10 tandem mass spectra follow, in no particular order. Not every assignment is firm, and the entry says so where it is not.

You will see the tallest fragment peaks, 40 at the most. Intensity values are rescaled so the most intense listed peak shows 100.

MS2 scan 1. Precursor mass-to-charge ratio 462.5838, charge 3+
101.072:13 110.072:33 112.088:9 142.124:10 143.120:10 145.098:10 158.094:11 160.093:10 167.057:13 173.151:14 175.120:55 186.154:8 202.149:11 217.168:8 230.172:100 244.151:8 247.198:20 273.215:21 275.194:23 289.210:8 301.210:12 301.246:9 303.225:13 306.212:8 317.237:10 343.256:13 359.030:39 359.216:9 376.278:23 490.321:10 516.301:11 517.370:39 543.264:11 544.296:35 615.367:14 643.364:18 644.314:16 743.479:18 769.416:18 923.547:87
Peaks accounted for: 175.120 y1 +R, 543.264 y5, 644.314 y6 +T, 359.216 b1 +(+229.16)-E, 544.296 b3 +QG, 643.364 b4 +V, 158.094 y1-NH3, 516.301 a3, 615.367 a4, 101.072 Q immonium, 110.072 H immonium, 112.088 R-NH3 immonium, 230.172 whole tag
Putative peptide: (+229.16)-EQGVVTSGSHR
Assignment confidence: very high
Precursor mass error: +2.4 ppm
Share of listed intensity explained: 41%
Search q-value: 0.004

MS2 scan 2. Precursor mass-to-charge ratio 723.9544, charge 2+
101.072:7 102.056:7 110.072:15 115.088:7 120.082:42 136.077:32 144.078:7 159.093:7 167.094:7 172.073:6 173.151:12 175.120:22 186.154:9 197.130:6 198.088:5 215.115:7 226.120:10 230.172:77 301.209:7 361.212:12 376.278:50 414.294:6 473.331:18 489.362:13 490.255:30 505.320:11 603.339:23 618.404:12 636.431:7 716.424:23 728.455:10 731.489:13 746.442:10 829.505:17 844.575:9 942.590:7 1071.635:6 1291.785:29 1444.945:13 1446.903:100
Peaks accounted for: 376.278 y1 +K(+229.16), 505.320 y2 +E, 618.404 y3 +L, 731.489 y4 +L, 844.575 y5 +I, 361.212 b1 +(+229.16)-M, 490.255 b2 +Q(+0.98), 603.339 b3 +I, 716.424 b4 +I, 829.505 b5 +L, 942.590 b6 +L, 1071.635 b7 +E, 1446.903 precursor, 102.056 E immonium, 230.172 whole tag
Putative peptide: (+229.16)-MQ(+0.98)IILLEK(+229.16)
Assignment confidence: very high
Precursor mass error: +0.6 ppm
Share of listed intensity explained: 56%
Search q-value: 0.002

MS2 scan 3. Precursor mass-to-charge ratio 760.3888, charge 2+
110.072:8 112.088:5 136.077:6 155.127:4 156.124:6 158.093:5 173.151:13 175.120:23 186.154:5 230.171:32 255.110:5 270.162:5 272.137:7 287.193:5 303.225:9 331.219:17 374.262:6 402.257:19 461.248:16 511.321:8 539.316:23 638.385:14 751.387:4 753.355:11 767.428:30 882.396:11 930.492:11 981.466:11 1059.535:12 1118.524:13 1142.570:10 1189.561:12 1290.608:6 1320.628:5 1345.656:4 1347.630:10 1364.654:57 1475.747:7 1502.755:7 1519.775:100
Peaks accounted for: 175.120 y1 +R, 461.248 y4 +TAN, 753.355 y6 +YE, 882.396 y7 +E, 981.466 y8 +V, 1118.524 y9 +H, 1189.561 y10 +A, 331.219 b1 +(+229.16)-T, 402.257 b2 +A, 539.316 b3 +H, 638.385 b4 +V, 767.428 b5 +E, 930.492 b6 +Y, 1059.535 b7 +E, 1345.656 b10 +TAN, 158.093 y1-NH3, 272.137 y2-NH3, 1142.570 b8-H2O, 303.225 a1, 374.262 a2, 511.321 a3, 751.387 precursor-H2O++, 1519.775 precursor, 110.072 H immonium, 112.088 R-NH3 immonium, 136.077 Y immonium, 230.171 whole tag
Putative peptide: (+229.16)-TAHVEYETANR
Assignment confidence: very high
Precursor mass error: +0.1 ppm
Share of listed intensity explained: 76%
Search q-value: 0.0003

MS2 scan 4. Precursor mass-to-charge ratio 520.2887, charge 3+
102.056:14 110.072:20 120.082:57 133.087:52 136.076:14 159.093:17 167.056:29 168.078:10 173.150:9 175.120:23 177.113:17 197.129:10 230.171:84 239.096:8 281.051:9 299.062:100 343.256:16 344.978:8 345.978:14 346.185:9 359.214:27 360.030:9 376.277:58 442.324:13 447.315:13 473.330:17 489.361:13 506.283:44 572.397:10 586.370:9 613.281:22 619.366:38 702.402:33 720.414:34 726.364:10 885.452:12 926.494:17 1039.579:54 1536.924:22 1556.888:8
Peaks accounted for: 346.185 y3 +NRG, 613.281 y5 +NH(+15.99), 726.364 y6 +L, 359.214 b1 +(+229.16)-E, 506.283 b2 +F, 619.366 b3 +L, 720.414 b4 +T, 702.402 b4-H2O, 102.056 E immonium, 110.072 H immonium, 120.082 F immonium, 230.171 whole tag
Putative peptide: (+229.16)-EFLTLLNH(+15.99)NRG
Assignment confidence: moderate

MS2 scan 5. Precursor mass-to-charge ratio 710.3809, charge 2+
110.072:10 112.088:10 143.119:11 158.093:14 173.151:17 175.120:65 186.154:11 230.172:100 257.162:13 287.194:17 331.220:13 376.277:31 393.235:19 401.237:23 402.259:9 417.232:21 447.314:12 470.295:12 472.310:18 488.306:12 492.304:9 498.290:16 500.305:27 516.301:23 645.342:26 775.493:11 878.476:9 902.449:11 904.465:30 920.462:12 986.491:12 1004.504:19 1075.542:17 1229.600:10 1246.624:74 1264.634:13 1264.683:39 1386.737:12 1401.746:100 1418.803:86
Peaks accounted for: 175.120 y1 +R, 920.462 y8, 287.194 b1 +(+229.16)-G, 401.237 b2 +N, 500.305 b3 +V, 1004.504 b7, 1075.542 b8 +A, 158.093 y1-NH3, 257.162 y2-NH3, 986.491 b7-H2O, 472.310 a3, 112.088 R-NH3 immonium, 230.172 whole tag
Putative peptide: (+229.16)-GNVP(+15.99)YNNAAVR
Assignment confidence: moderate

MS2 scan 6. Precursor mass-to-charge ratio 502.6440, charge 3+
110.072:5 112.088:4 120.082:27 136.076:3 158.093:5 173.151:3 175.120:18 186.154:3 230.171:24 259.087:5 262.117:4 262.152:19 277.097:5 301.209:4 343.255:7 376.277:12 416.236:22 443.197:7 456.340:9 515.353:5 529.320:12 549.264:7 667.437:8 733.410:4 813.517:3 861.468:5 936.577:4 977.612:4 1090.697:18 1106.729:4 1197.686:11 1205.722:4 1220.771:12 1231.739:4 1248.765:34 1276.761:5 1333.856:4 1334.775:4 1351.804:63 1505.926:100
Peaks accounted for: 175.120 y1 +R, 977.612 y6, 1090.697 y7 +I, 1205.722 y8 +D, 301.209 b1 +(+229.16)-A, 416.236 b2 +D, 529.320 b3 +I, 733.410 b5 +FG, 861.468 b6 +Q, 158.093 y1-NH3, 515.353 y2-NH3, 813.517 y5-NH3, 1505.926 precursor, 112.088 R-NH3 immonium, 120.082 F immonium, 230.171 whole tag
Putative peptide: (+229.16)-ADIFGQIK(+229.16)R
Assignment confidence: very high
Precursor mass error: -2.0 ppm
Share of listed intensity explained: 52%
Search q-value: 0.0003

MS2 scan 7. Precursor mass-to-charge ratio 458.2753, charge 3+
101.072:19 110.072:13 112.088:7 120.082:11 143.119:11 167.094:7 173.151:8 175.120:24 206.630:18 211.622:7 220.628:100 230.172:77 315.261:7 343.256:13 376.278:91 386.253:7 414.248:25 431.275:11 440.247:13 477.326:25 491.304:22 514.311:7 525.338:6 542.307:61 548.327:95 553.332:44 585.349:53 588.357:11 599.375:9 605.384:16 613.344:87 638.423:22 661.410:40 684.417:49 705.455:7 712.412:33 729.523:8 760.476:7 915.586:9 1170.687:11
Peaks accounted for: 376.278 y1 +K(+229.16), 491.304 y2 +D, 548.327 y3 +G, 661.410 y4 +L, 760.476 y5 +V, 414.248 b4, 542.307 b5 +Q, 613.344 b6 +A, 712.412 b7 +V, 386.253 a4, 514.311 a5, 585.349 a6, 684.417 a7, 101.072 Q immonium, 112.088 R-NH3 immonium, 230.172 whole tag
Putative peptide: RGTVQAVLGDK(+229.16)
Assignment confidence: very high
Precursor mass error: +0.3 ppm
Share of listed intensity explained: 62%
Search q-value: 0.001

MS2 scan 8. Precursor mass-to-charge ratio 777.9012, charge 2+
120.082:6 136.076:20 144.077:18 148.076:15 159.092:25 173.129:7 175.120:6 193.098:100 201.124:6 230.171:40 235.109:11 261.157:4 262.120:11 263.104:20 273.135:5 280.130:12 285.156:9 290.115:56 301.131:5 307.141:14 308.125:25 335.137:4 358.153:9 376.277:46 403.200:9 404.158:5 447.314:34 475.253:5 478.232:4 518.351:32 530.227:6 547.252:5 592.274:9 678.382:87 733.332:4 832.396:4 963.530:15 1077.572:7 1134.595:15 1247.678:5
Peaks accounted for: 376.277 y1 +K(+229.16), 447.314 y2 +A, 518.351 y3 +A, 678.382 y4 +C(+57.02), 963.530 y6 +WV, 1077.572 y7 +N, 1134.595 y8 +G, 1247.678 y9 +L, 308.125 b3 +GYS, 478.232 b5 +LG, 592.274 b6 +N, 290.115 b3-H2O, 403.200 b4-H2O, 193.098 a2, 280.130 a3, 173.129 internal-SL-CO, 201.124 internal-SL, 273.135 internal-NW-CO, 285.156 internal-LGN, 301.131 internal-NW, 358.153 internal-GNW, 136.076 Y immonium, 159.092 W immonium, 230.171 whole tag
Putative peptide: GYSLGNWVC(+57.02)AAK(+229.16)
Assignment confidence: very high
Precursor mass error: +1.0 ppm
Share of listed intensity explained: 81%
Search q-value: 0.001

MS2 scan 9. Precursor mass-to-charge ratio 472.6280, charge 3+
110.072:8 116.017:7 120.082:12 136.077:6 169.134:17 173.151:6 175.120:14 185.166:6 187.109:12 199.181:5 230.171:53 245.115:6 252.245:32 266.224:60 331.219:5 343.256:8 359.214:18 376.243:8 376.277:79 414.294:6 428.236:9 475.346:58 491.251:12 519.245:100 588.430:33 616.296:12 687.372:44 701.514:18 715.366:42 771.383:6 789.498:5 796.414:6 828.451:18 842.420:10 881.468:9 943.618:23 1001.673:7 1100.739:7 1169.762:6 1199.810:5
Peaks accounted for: 376.277 y1 +K(+229.16), 475.346 y2 +V, 588.430 y3 +L, 701.514 y4 +L, 359.214 b1 +(+229.16)-E, 519.245 b2 +C(+57.02), 616.296 b3 +P, 715.366 b4 +V, 828.451 b5 +L, 331.219 a1, 491.251 a2, 687.372 a4, 230.171 whole tag
Putative peptide: (+229.16)-EC(+57.02)PVLLVK(+229.16)
Assignment confidence: very high
Precursor mass error: -0.1 ppm
Share of listed intensity explained: 62%
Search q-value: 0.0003

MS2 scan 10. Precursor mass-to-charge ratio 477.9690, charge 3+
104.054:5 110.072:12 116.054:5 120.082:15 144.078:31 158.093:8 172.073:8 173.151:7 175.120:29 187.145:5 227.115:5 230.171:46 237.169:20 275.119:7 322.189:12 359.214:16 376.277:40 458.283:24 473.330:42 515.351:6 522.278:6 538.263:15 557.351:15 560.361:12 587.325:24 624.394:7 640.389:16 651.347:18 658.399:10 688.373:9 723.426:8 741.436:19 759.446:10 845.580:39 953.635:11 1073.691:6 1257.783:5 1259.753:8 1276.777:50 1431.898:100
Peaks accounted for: 376.277 y1 +K(+229.16), 473.330 y2 +P, 237.169 y2++, 560.361 y3 +S, 359.214 b1 +(+229.16)-E, 458.283 b2 +V, 557.351 b3 +V, 658.399 b4 +T, 759.446 b5 +T, 640.389 b4-H2O, 741.436 b5-H2O, 230.171 whole tag
Putative peptide: (+229.16)-EVVTTLSPK(+229.16)
Assignment confidence: high
Precursor mass error: +7.1 ppm
Share of listed intensity explained: 37%

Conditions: Taxonomy: Cupriavidus necator H16. The digesting enzyme was trypsin. These spectra were measured on Q Exactive. Where isotope peaks gave a fragment's charge, it was converted to its singly charged m/z.